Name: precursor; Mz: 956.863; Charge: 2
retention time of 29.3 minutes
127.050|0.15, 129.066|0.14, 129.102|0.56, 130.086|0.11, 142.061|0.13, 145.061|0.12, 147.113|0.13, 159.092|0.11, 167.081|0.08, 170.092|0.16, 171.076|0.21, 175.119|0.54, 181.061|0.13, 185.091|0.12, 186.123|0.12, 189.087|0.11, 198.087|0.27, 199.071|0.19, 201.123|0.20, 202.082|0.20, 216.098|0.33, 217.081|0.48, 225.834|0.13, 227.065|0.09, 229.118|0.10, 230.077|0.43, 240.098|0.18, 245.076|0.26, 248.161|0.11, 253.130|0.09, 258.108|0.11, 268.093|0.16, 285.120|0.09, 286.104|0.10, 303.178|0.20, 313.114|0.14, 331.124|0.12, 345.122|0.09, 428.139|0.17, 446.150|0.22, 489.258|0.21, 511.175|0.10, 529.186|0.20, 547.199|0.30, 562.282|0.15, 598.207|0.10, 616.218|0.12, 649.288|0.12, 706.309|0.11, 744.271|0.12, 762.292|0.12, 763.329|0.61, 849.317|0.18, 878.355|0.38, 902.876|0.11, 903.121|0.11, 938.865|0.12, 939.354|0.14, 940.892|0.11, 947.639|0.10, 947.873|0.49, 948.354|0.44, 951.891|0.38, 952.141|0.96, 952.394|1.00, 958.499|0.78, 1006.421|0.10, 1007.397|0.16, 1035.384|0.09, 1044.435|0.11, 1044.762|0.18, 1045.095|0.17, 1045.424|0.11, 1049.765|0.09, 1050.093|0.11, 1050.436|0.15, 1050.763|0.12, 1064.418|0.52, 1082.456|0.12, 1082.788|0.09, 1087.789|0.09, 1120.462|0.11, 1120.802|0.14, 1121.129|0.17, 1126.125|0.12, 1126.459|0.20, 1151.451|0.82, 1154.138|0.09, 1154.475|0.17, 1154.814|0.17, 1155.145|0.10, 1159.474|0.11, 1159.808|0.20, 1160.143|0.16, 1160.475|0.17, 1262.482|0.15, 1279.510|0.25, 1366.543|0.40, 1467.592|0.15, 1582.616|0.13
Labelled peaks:
  145.061 a1
  159.092 immonium W
  175.119 y1
  202.082 a2
  230.077 b2
  303.178 y2
  313.114 b3-H2O
  331.124 b3
  428.139 b4-H2O
  446.150 b4
  489.258 y3
  529.186 b5-H2O
  547.199 b5
  616.218 b6-H2O
  649.288 y4
  706.309 y5
  744.271 b7-H2O
  762.292 b7
  763.329 y6
  849.317 b8
  878.355 y7
  947.873 prec-H2O^2
  948.354 prec-NH3^2
  1007.397 y8
  1035.384 b10
  1064.418 y9
  1151.451 y10
  1262.482 y11-NH3
  1279.510 y11
  1366.543 y12
  1467.592 y13
  1582.616 y14
Assignment: (cam)-DGTDTSQSGEDGGC(cam)WQR
ID confidence: 20%
Alternative assignments: D(cam)GTDTSQSGEDGGC(cam)WQR [15%]; something else [65%]

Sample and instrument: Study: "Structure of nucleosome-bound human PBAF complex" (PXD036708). organism=Homo sapiens. The digest was prepared with trypsin. MS2 spectra: HCD, acquired on Q Exactive.